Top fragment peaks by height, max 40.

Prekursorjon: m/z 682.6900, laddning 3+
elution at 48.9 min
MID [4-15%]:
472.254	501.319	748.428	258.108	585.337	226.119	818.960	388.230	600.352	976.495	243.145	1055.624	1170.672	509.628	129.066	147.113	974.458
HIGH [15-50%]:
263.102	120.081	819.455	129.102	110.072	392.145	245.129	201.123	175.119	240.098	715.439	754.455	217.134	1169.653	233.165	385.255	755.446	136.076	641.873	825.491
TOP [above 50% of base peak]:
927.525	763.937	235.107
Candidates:
- DFEQPFINKPDTLLVNR - 99%
Molecular formula: C93H144N24O28
Calculated mass: 2045.0582 Da
Intensity explained: 73%
Cleavages seen: 11 of 16
Protein match: Vascular endothelial growth factor receptor 3 (FLT4, P35916)
Measured neutral mass: 2045.048 Da
Residues the ladder does not order: D1-F2, P5-F6, P10-D11, T12-L13, V15-N16
What each peak is: 120.081 is Imm-F | 175.119 is y1 | 217.134 is int(PF-CO) | 226.119 is int(QP) | 235.107 is a2 | 240.098 is int(EQ-H2O) | 243.145 is int(NK) | 245.129 is int(PF) | 258.108 is int(EQ) | 263.102 is b2 | 388.230 is y3 | 392.145 is b3 | 472.254 is int(PFIN) | 501.319 is y4 | 585.337 is y10^2 | 600.352 is int(PFINK) | 641.873 is y11^2 | 715.439 is y6 | 763.937 is y13^2 | 818.960 is y14-H2O^2 | 819.455 is y14-NH3^2 | 927.525 is y8 | 1055.624 is y9 | 1169.653 is y10

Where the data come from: The sample under study is from Homo sapiens. Cleaved with trypsin. The technique used to fragment the peptides was HCD.